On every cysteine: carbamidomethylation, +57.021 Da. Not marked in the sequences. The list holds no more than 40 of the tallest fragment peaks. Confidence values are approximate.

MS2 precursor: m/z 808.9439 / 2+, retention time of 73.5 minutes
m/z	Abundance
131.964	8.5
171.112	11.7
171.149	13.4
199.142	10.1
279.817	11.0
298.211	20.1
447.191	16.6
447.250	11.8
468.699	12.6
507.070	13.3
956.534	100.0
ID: VVVAYEPVWAIGTGR - 60%; or none of these - 40%
Measured neutral mass: 1615.873 Da
Fragment annotation: 956.534: y9, 298.211: b3, 171.149: a2, 171.112: internal-VA, 199.142: b2

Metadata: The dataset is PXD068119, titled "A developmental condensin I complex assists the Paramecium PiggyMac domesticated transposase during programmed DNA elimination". Taxonomy: Paramecium tetraurelia. The study asks how the Paramecium PiggyMac (Pgm) domesticated transposase and its PgmL partners are targeted during programmed DNA elimination. Proximity labelling proteomes of Pgm and PgmL4a revealed condensin I subunits, and immunoprecipitations of a developmental condensin tested its physical links to the cleavage machinery. The digesting enzyme was trypsin. Mass spectrometer: timsTOF Pro 2.